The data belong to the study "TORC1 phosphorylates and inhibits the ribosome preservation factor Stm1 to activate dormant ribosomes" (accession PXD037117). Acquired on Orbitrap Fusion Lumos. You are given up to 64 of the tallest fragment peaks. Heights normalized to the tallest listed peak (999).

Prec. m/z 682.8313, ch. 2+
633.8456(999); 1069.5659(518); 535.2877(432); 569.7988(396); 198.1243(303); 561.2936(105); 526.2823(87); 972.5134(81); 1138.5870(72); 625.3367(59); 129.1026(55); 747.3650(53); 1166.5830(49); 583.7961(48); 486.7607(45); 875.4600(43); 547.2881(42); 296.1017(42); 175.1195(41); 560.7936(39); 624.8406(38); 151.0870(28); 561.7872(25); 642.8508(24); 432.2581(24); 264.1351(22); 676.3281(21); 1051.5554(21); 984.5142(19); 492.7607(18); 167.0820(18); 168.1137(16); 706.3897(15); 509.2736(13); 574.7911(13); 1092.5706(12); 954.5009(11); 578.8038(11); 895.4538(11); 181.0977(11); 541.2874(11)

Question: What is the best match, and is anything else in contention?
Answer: {"KS[Phospho]PPKADEKER": 0.99}

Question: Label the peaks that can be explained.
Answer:
- y1, 175.1195
- b2-H3PO4, 198.1243
- b2, 296.1017
- y3, 432.2581
- y8++, 486.7607
- internal PPKAD, 509.2736
- y9-H2O++, 526.2823
- y9++, 535.2877
- y10-H3PO4++, 569.7988
- parent-H3PO4++, 633.8456
- y5, 676.3281
- b7-H3PO4, 706.3897
- y6, 747.3650
- y7, 875.4600
- y8-H2O, 954.5009
- y8, 972.5134
- y9-H2O, 1051.5554
- y9, 1069.5659
- b10-H3PO4, 1092.5706
- y10-H3PO4, 1138.5870

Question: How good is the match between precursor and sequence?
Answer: The mass error is -1.2 ppm, as the calculated m/z is 682.8321.

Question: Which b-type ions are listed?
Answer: b2.